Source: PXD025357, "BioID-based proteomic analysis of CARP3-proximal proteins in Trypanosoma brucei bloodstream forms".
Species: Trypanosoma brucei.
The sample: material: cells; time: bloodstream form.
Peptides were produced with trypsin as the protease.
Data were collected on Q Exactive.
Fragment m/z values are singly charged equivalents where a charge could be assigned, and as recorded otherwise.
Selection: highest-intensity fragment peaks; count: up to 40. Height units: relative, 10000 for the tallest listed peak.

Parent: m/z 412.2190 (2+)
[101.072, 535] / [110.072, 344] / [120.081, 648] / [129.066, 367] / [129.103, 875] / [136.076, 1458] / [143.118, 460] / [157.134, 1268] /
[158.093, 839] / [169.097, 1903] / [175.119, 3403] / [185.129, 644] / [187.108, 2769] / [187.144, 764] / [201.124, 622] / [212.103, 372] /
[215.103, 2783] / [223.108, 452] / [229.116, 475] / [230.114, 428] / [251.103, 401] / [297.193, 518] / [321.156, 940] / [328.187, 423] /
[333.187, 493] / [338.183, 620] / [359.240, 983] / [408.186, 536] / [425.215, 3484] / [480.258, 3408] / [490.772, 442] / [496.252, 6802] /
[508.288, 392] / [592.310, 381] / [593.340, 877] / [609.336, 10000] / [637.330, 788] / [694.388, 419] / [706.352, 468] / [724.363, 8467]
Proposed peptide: VDLASYR (0.99)
Mods: none
Molecular formula: C36H58N10O12
Bonds covered: 6 of 6
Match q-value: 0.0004
Source protein: thioredoxin-dependent peroxiredoxin (Tb09.160.4250, Q38EX8)
Protein positions: 29-35
Observed mass: 822.423 Da
Explained peaks: 175.119 is y_1 | 338.183 is y_2 | 425.215 is y_3 | 496.252 is y_4 | 609.336 is y_5 | 724.363 is y_6 | 215.103 is b_2 | 328.187 is b_3 | 158.093 is y_1-NH3 | 321.156 is y_2-NH3 | 408.186 is y_3-NH3 | 592.310 is y_5-NH3 | 706.352 is y_6-H2O | 187.108 is a_2 | 157.134 is LA-CO internal | 185.129 is LA internal | 201.124 is DL-CO internal | 223.108 is SY-CO internal | 229.116 is DL internal | 251.103 is SY internal | 136.076 is Y immonium